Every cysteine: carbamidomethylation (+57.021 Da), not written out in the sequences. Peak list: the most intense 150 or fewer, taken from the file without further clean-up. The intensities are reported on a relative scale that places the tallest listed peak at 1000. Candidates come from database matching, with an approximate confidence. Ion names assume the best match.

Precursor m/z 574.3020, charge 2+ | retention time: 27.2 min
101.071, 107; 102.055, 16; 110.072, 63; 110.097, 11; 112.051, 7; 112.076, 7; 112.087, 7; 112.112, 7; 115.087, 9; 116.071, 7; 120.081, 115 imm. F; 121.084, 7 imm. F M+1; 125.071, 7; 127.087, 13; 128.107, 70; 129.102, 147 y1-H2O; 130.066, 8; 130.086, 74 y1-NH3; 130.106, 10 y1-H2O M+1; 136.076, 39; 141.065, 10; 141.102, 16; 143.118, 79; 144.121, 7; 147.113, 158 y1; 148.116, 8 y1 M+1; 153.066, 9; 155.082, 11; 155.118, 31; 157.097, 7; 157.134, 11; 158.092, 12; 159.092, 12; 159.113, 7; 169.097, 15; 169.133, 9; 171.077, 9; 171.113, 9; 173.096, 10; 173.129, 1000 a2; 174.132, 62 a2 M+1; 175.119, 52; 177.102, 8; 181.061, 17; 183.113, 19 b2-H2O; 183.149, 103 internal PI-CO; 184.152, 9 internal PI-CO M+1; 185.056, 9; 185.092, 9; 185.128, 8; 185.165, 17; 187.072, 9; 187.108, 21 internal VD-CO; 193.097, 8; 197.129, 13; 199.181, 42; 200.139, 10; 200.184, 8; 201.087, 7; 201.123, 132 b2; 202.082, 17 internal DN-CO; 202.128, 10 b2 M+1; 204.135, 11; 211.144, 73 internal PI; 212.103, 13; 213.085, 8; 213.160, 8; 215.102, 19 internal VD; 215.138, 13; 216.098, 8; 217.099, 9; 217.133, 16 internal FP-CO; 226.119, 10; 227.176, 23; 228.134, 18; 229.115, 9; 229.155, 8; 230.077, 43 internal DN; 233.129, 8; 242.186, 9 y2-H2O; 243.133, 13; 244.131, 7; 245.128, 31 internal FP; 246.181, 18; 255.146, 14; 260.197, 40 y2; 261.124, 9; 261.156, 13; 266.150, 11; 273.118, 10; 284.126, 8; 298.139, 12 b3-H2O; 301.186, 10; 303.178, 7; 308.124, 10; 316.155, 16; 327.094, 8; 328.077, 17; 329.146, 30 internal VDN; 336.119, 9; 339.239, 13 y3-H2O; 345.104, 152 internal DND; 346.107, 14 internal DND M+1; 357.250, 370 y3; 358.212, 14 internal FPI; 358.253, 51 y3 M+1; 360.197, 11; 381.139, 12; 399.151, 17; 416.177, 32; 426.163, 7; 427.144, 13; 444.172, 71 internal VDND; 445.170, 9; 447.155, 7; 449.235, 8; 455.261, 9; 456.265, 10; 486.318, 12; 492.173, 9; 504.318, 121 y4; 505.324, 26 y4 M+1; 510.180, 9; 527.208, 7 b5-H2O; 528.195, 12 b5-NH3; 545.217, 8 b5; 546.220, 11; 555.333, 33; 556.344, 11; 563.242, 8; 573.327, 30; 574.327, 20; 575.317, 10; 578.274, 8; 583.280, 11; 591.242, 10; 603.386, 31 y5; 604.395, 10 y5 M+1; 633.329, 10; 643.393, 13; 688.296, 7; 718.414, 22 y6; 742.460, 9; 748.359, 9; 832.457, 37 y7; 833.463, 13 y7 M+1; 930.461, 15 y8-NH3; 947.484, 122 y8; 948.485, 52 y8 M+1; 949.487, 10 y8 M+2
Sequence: TVDNDVFPIK 99%
Elemental formula: C52H82N12O17; Theoretical neutral mass: 1146.5921 Da; Matched intensity: 68%; Cleavages seen: 8 of 9; Measured neutral mass: 1146.589 Da; Order taken from the database: T1-V2

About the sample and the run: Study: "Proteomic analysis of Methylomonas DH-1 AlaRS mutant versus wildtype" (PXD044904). The sample originates from Methylomonas sp. Recorded for this sample: strain: DH-1; material: cells; medium: nitrate mineral salts medium with 20% methane. Protease for the digest: trypsin. Recorded with HCD fragmentation (instrument: Q Exactive Plus).